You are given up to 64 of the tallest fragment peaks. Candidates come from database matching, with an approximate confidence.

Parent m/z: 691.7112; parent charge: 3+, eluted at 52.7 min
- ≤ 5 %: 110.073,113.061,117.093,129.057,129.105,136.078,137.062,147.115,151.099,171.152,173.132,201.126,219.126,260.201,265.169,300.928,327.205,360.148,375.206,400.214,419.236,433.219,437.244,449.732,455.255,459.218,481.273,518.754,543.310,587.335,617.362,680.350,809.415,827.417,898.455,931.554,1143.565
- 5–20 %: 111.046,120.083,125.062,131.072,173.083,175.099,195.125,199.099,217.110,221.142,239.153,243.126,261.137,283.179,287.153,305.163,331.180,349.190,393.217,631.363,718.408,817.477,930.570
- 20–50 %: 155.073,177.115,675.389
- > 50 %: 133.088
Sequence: VVHGGETFASSALVTEEVLK (confidence 0.90)
Molecular formula: C92H149N23O31 | Theoretical neutral mass: 2072.0790 Da | Precursor error: +15.8 ppm | Explained intensity: 13% | Cleavages seen: 9 of 19 | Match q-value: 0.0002 | Source protein: Acetate kinase (ackA, A0A1D2LLN0)
Annotation: [(120.083, "immonium F"), (718.408, "y6"), (817.477, "y7"), (930.570, "y8"), (147.115, "y1"), (129.105, "y1-H2O"), (827.417, "b8"), (260.201, "y2"), (898.455, "b9"), (680.350, "b7"), (449.732, "b9++"), (617.362, "y5"), (809.415, "b8-H2O"), (110.073, "immonium H"), (1143.565, "b12"), (171.152, "a2")]

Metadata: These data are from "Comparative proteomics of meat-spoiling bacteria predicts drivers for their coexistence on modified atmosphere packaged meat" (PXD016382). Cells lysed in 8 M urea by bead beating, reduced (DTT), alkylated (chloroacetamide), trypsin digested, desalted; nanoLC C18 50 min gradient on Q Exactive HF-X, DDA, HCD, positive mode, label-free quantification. The sample: material: bacterial cells; medium: meat simulation medium; time: exponential growth phase. Protein digestion was performed with trypsin. Mass spectrometer: Q Exactive HF-X. Fragmentation method: HCD.